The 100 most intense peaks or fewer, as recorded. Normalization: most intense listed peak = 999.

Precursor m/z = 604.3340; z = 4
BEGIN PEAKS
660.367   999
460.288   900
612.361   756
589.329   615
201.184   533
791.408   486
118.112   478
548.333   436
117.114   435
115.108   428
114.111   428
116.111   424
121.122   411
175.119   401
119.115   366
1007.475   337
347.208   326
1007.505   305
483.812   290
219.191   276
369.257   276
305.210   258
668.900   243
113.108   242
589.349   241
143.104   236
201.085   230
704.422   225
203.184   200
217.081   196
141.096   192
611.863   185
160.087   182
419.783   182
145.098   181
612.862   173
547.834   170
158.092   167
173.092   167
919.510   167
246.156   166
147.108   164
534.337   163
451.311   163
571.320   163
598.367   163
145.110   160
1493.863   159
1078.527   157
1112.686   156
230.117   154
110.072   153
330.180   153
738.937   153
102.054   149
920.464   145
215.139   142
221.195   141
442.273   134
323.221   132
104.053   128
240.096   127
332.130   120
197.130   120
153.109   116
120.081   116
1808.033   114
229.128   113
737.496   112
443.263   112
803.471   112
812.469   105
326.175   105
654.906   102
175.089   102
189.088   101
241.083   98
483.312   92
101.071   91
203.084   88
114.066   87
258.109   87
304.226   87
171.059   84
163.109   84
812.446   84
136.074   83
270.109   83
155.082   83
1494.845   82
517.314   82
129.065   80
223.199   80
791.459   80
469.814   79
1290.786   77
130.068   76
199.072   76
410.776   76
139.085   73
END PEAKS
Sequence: [iTRAQ8plex]-K[iTRAQ8plex]TQEQLASEMAELTAR - almost certain, 99%
Mods: an iTRAQ 8-plex tag on the N-terminus and an iTRAQ 8-plex tag on K1
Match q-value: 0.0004
Source protein: Moesin (Msn, P26041)
Protein positions: 412-427
Species: Mus musculus
Order not shown by the fragments: S8-E9
Fragment annotation:
101.071	Imm-Q
102.054	Imm-E
104.053	Imm-M
113.108	tag reporter
114.111	tag reporter
115.108	tag reporter
116.111	tag reporter
117.114	tag reporter
118.112	tag reporter
119.115	tag reporter
121.122	tag reporter
145.098	int TA-28
155.082	int TA-18
158.092	y1-17
173.092	int TA
175.089	int MA-28
175.119	y1
189.088	int SE-28
197.130	int LT-18
199.072	int SE-18
201.085	int AE
203.084	int MA
215.139	int LT
217.081	int SE
229.128	y2-17
240.096	int QE-18
246.156	y2
258.109	int QE
305.210	intact tag
330.180	y3-17
347.208	y3
369.257	b1(2+)
410.776	b2-18(2+)
419.783	b2(2+)
442.273	y4-18
443.263	y4-17
460.288	y4
483.812	b3(2+)
548.333	b4(2+)
571.320	y5-18
589.329	y5
612.361	b5(2+)
612.862	b5(2+) M+1
660.367	y6
668.900	b6(2+)
704.422	b7(2+)
738.937	b8-18(2+)
791.408	y7
812.469	b9(2+)
1007.475	y9
1078.527	y10

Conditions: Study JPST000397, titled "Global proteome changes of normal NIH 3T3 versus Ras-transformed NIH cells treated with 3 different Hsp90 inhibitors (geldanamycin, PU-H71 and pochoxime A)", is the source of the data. Organism of origin: Mus musculus. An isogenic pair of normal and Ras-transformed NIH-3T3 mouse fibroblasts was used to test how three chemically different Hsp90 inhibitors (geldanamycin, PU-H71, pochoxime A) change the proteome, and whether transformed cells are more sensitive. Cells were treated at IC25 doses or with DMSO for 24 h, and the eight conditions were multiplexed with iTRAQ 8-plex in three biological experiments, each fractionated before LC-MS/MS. The protein sample was treated with trypsin for digestion. The mass spectrometer used for acquisition was TripleTOF 5600.